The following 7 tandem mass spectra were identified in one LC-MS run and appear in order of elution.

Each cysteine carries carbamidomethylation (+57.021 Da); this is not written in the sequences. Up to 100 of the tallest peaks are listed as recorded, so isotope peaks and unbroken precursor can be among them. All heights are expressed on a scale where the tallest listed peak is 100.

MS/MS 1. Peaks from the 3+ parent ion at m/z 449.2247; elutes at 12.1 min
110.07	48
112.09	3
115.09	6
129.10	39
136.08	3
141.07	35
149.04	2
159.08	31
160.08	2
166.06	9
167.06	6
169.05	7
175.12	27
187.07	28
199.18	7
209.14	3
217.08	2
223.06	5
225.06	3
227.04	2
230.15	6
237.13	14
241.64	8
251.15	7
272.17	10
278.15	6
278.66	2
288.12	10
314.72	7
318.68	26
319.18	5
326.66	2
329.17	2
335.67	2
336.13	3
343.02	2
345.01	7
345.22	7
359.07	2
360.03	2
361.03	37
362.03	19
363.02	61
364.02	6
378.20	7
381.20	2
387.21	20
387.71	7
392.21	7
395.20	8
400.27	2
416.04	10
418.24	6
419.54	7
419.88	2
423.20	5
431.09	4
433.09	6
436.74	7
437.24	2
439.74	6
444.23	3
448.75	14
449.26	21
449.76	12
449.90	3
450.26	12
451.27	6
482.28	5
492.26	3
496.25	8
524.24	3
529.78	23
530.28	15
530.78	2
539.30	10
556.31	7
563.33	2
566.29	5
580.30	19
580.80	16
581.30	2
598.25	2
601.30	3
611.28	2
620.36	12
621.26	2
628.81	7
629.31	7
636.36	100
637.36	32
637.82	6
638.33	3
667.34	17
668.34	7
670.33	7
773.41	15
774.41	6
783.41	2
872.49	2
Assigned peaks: y6 636.36, H immonium 110.07, y6 isotope 637.36, a2 159.08, b2 187.07, y1 175.12, y6 2+ 318.68, y10 2+ 529.78, y7 2+ 387.21, y11 2+ 580.30, y11 2+ isotope 580.80, y7 773.41, y10 2+ isotope 530.28, internal-VH 237.13, y5 539.30, b3 288.12, y4 2+ 241.64, y7 2+ isotope 387.71, y3 345.22, y12-H2O 2+ 628.81, y12-H2O 2+ isotope 629.31, y8 2+ 436.74, y7 isotope 774.41, y12 2+ 637.82, internal-GEVH 423.20, y4 482.28, y6 2+ isotope 319.18, internal-VH-CO 209.14, y9-H2O 2+ 492.26, R-NH3 immonium 112.09, a2 isotope 160.08, y8 872.49, y10 2+ 2nd isotope 530.78, y11 2+ 2nd isotope 581.30, internal-DT 217.08, y8 2+ isotope 437.24
Suggested sequence: ADTGEVHPGHGLR
Chance of being right: 0.99

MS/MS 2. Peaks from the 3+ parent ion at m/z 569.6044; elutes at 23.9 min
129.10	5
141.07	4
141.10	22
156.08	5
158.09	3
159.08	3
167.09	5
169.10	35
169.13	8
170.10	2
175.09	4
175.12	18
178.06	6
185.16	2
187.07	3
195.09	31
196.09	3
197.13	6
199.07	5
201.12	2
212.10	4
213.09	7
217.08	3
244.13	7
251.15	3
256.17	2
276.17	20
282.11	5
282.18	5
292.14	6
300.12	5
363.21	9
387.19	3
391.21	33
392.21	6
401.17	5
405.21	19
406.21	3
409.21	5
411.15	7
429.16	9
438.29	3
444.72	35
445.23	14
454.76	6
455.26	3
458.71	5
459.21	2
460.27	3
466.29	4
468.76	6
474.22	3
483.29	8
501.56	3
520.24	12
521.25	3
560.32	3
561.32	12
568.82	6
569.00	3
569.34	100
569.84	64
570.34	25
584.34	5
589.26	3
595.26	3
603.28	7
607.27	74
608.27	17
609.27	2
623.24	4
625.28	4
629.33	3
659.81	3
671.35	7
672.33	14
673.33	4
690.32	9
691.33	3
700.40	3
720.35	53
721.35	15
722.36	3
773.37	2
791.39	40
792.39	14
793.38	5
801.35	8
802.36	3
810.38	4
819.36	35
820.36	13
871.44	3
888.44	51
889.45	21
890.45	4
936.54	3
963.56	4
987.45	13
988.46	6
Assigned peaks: y5 607.27, y6 720.35, y8 888.44, y7 791.39, internal-PA 169.10, y8 2+ 444.72, b8 819.36, b4 391.21, b2 195.09, internal-PA-CO 141.10, y8 isotope 889.45, y2 276.17, y3 405.21, y1 175.12, y5 isotope 608.27, y6 isotope 721.35, y7 isotope 792.39, y8 2+ isotope 445.23, b10 987.45, b8 isotope 820.36, y4 520.24, a4 363.21, b7 690.32, internal-PDSE 429.16, internal-PV-CO 169.13, b8-H2O 801.35, internal-PD 213.09, b10 isotope 988.46, b3 292.14, internal-PV 197.13, b4 isotope 392.21, internal-SE-H2O 199.07, internal-PVPD 409.21, internal-PDS 300.12, internal-PDS-H2O 282.11, internal-PAI 282.18, a2 167.09, b9 2+ 458.71, y8 2nd isotope 890.45, b7 isotope 691.33, y1-NH3 158.09, y6 2nd isotope 722.36, internal-SE 217.08, b2 isotope 196.09, y5-H2O 589.26, b8-H2O isotope 802.36, y3 isotope 406.21, y7-H2O 773.37, b9 2+ isotope 459.21, internal-IS 201.12, internal-PA isotope 170.10
Suggested sequence: GHPVPDSEPAISDETR
Chance of being right: 0.99

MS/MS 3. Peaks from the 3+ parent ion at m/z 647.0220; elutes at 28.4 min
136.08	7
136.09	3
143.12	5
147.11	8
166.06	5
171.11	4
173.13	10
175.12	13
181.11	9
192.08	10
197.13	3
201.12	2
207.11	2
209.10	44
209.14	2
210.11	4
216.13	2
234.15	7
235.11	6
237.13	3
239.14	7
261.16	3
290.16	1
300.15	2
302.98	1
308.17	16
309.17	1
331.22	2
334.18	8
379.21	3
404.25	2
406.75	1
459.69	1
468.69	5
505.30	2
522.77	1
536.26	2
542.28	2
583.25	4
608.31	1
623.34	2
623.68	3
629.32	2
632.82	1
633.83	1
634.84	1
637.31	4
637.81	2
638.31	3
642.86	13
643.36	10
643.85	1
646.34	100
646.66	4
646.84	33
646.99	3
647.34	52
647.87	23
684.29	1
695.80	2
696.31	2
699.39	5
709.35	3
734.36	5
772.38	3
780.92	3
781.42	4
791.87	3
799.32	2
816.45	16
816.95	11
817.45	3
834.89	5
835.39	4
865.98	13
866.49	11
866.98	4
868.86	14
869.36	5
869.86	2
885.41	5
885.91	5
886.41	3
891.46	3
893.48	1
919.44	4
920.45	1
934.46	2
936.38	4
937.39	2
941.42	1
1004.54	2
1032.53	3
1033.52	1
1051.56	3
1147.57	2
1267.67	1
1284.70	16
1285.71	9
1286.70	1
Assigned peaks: b2 209.10, b3 308.17, y15 2+ 816.45, y12 1284.70, y12 2+ 642.86, y16 2+ 865.98, y15 2+ isotope 816.95, y16 2+ isotope 866.49, internal-LS-CO 173.13, y12 2+ isotope 643.36, y12 isotope 1285.71, a2 181.11, internal-VAY 334.18, y1 147.11, Y immonium 136.08, y2 234.15, internal-AY 235.11, internal-VA-CO 143.12, y13 2+ 699.39, b2 isotope 210.11, y14 2+ isotope 781.42, internal-VA 171.11, y14 2+ 780.92, y17 3+ isotope 623.68, internal-HV 237.13, b4 379.21, y15 2+ 2nd isotope 817.45, y5 505.30, internal-AY-CO 207.11, y17 3+ 623.34, internal-LS 201.12, y4 404.25, y2-H2O 216.13, b5 542.28, b3-H2O 290.16, y12-NH3 1267.67, b3 isotope 309.17
Suggested sequence: AHVAYIPNNRGQITGLSK
Chance of being right: 0.99

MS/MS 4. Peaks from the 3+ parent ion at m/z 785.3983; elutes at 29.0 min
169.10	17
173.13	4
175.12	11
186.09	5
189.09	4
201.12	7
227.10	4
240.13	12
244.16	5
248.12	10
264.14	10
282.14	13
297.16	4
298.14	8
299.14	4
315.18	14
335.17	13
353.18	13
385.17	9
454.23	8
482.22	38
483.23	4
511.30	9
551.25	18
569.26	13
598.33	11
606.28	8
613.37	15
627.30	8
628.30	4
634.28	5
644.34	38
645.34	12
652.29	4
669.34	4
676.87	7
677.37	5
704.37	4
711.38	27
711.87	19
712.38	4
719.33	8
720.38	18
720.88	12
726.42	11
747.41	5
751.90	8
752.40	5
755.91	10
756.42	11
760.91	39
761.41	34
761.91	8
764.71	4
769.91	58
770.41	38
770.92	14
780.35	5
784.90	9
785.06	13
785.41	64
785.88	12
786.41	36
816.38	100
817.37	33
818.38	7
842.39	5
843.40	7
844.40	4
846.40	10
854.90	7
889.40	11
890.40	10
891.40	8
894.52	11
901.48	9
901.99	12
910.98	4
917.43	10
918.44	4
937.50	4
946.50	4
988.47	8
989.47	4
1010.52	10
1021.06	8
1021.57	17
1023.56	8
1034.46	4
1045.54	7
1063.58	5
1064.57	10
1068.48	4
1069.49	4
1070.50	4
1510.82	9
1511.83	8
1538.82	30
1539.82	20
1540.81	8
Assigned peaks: y9 816.38, b15 2+ 769.91, b15-H2O 2+ 760.91, b15 2+ isotope 770.41, internal-PPSAE 482.22, b15-H2O 2+ isotope 761.41, y9 isotope 817.37, b15 1538.82, b14-H2O 2+ 711.38, b15 isotope 1539.82, b14-H2O 2+ isotope 711.87, b14 2+ 720.38, internal-PA 169.10, b15 2+ 2nd isotope 770.92, b3 315.18, internal-PPS 282.14, internal-PPSA 353.18, internal-PPSAES 569.26, b18-NH3 2+ 901.99, b14 2+ isotope 720.88, b9 894.52, b7 726.42, b6 598.33, y3 248.12, b20 2+ 1010.52, internal-PPS-H2O 264.14, internal-PAES 385.17, a15 1510.82, b5 511.30, b18-H2O 2+ 901.48, internal-PAESLE 627.30, internal-PAE 298.14, y8 719.33, b10 1023.56, a15 isotope 1511.83, b15-H2O 2+ 2nd isotope 761.91, b13 2+ 676.87, b21-NH3 2+ 1045.54, internal-SL 201.12, y9 2nd isotope 818.38, b13 2+ isotope 677.37, internal-PAESLE isotope 628.30, b14-H2O 2+ 2nd isotope 712.38, internal-SL-CO 173.13, internal-ST 189.09, internal-PPSAE isotope 483.23, b19-NH3 2+ 937.50
Suggested sequence: ASRPVSKPAESLESVPPSAESTGA
Chance of being right: 0.99

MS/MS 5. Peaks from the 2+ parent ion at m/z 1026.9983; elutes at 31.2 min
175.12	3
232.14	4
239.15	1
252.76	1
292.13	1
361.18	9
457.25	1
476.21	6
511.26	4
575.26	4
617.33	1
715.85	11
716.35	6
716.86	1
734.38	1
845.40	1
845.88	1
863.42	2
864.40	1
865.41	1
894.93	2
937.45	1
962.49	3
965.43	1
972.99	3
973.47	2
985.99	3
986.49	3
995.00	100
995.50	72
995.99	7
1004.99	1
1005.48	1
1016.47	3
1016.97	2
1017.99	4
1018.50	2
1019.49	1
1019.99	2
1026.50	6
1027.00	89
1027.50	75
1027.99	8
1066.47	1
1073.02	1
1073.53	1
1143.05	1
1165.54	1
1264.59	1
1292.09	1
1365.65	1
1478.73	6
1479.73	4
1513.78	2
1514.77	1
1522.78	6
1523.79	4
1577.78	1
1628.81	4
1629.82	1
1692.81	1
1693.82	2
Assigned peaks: parent-CH4SO 2+ 995.00, parent 2+ 1027.00, parent 2+ isotope 1027.50, parent-CH4SO 2+ isotope 995.50, y3 361.18, parent 2+ 2nd isotope 1027.99, y14 1478.73, y4 476.21, b5 575.26, b16-CH4SO 1628.81, parent-H2O 2+ 1017.99, b5-CH4SO 511.26, y2 232.14, y14 isotope 1479.73, y1 175.12, parent-H2O 2+ isotope 1018.50, b15-CH4SO 1513.78, b15 1577.78, y11 1165.54, b16-CH4SO isotope 1629.82, y10 1066.47, y13 1365.65, b16 1692.81, y12 1264.59, b15-CH4SO isotope 1514.77, y9 965.43, b2-NH3 239.15
Suggested sequence: VRGM(ox)DITVVTTATTDDEGR
Chance of being right: 0.90

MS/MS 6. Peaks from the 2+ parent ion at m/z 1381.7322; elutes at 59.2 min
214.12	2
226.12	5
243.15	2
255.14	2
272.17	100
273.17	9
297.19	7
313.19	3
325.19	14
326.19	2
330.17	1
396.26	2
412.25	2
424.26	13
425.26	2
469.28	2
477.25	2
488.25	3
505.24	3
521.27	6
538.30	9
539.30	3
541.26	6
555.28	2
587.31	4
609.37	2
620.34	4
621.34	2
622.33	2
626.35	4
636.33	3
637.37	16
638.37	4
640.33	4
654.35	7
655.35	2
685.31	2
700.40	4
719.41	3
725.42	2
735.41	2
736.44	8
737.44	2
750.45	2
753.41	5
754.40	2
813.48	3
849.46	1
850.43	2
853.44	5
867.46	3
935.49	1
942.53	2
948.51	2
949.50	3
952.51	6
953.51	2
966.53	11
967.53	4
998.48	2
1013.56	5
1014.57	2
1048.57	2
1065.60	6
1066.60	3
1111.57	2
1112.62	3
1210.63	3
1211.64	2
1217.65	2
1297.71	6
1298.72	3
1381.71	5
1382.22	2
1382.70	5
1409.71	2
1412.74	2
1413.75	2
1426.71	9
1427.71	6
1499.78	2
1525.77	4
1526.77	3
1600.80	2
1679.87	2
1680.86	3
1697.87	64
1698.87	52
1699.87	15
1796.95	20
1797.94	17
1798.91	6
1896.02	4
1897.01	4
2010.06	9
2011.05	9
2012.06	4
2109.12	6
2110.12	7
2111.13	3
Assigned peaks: y2 272.17, y16 1697.87, y16 isotope 1698.87, y17 1796.95, y16 2nd isotope 1699.87, internal-PAGV 325.19, internal-PAGVV 424.26, b10 966.53, internal-PAGVVN 538.30, y2 isotope 273.17, y19 2010.06, y19 isotope 2011.05, b7 654.35, y20 isotope 2110.12, b11 1065.60, y20 2109.12, y12 1297.71, b8 753.41, y9 1013.56, internal-PAG 226.12, y5 587.31, y6 700.40, b10 isotope 967.53, y18 isotope 1897.01, y18 1896.02, y19 2nd isotope 2012.06, a7 626.35, internal-VVN 313.19, y12 isotope 1298.72, y10 1112.62, b10-NH3 949.50, b9 867.46, y16-NH3 1680.86, y7 813.48, b11 isotope 1066.60, y20 2nd isotope 2111.13, y4 488.25, internal-PAGVVN isotope 539.30, b7-H2O 636.33, b7 isotope 655.35, y16-H2O 1679.87, internal-PAGVV isotope 425.26, b9-NH3 850.43, y14 1499.78, y2-NH3 255.14, y9 isotope 1014.57, b8-H2O 735.41, y18 2+ 948.51, y15 1600.80, y8 942.53, internal-VN 214.12, b11-NH3 1048.57, a8 725.42, b6 555.28, internal-PAGV isotope 326.19, y13 1412.74, internal-VVNV 412.25, y13 isotope 1413.75, b3 330.17
Suggested sequence: TDIPAGVVNVVPTSDNAVAELLVTDPR
Chance of being right: 0.99

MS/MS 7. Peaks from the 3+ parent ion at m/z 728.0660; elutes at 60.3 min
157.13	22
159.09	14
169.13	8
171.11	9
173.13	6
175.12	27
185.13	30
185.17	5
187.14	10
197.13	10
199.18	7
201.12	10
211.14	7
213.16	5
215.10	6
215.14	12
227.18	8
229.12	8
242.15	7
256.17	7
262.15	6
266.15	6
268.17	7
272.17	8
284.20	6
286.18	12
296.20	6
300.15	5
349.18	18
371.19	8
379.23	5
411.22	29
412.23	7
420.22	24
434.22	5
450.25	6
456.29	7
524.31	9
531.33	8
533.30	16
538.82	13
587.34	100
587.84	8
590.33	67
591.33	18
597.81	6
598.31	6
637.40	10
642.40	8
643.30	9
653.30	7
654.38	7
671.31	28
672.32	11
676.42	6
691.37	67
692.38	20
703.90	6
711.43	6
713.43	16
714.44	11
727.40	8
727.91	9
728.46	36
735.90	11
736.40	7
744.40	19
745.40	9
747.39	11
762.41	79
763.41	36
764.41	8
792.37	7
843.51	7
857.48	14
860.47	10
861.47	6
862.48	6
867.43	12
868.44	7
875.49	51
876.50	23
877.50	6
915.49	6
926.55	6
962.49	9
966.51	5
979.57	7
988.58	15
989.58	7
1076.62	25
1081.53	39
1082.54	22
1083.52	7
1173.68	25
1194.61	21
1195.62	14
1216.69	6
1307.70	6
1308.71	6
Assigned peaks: y8 762.41, y6 590.33, y7 691.37, y9 875.49, b11 1081.53, y8 isotope 763.41, b2 185.13, internal-PVVD 411.22, b7 671.31, y1 175.12, y4 420.22, y9 isotope 876.50, b11 isotope 1082.54, a2 157.13, b12 1194.61, y7 isotope 692.38, y8-H2O 744.40, y6 isotope 591.33, y3 349.18, y5 533.30, y10 988.58, W immonium 159.09, b12 isotope 1195.62, y9-H2O 857.48, internal-LAT 286.18, b9 867.43, b7 isotope 672.32, internal-PV 197.13, internal-DL-CO 201.12, internal-PVVDLL 637.40, y8-H2O isotope 745.40, internal-PV-CO 169.13, b4 371.19, internal-LL 227.18, y8 2nd isotope 764.41, internal-DL 229.12, internal-PVVD isotope 412.23, b9 isotope 868.44, y10 isotope 989.58, internal-LAT-H2O 268.17, b7-H2O 653.30, internal-LL-CO 199.18, internal-GLA 242.15, b3 256.17, b13 1307.70, y9 2nd isotope 877.50, y2 262.15, internal-VD 215.10, b13 isotope 1308.71, y12 1216.69, internal-PVV 296.20, b10 966.51
Suggested sequence: LAADGGWPVVDLLLATGLASSR
Chance of being right: 0.99
Probably mixed in: GLLPPGFVLLGFAR (2+, m/z 728.94): b2 171.11, b3 284.20, y4 450.25, y9 979.57, y10 1076.62, y11 1173.68

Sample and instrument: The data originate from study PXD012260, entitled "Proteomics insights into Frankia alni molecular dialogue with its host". Source organism: Frankia alni ACN14a. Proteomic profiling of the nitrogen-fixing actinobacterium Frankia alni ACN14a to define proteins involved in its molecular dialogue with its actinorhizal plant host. Sample details: strain: ACN14a. Digestion enzyme: trypsin. The experiment used Q Exactive as its mass spectrometer.